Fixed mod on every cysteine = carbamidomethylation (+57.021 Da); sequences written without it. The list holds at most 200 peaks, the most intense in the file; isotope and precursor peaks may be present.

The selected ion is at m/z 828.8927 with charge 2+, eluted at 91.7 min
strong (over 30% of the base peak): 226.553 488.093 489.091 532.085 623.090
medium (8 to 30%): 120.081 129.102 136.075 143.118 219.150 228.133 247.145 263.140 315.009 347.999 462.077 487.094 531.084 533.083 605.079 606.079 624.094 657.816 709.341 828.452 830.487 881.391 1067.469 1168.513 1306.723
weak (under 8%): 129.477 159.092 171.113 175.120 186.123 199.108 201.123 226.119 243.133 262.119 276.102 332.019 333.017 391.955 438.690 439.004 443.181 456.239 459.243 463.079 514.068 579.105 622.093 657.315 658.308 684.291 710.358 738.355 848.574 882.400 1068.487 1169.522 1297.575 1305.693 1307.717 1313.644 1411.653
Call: FVLETWGDGYGAWR
Posterior probability: 90%
Molecular formula: C79H105N19O21; Theoretical neutral mass: 1655.7732 Da; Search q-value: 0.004; Species: Fervidobacterium changbaicum; Peptide ends: one end was not made by the enzyme; Residues whose order the peaks leave open: F1-V2, E4-T5, G7-D8, G9-W13
Fragment assignments: {"120.081": "imm F", "136.075": "imm Y", "159.092": "imm W", "175.120": "y1", "219.150": "a2", "247.145": "b2", "709.341": "y6", "881.391": "y8", "882.400": "y8 M+1", "1067.469": "y9", "1297.575": "y11"}

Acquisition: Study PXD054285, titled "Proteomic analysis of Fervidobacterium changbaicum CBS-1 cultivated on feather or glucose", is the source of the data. The sample analysed here came from Fervidobacterium changbaicum. Sample details: strain: CBS-1; genome: CP026721. Cleavage enzyme: trypsin. MS instrument: Orbitrap Exploris 480.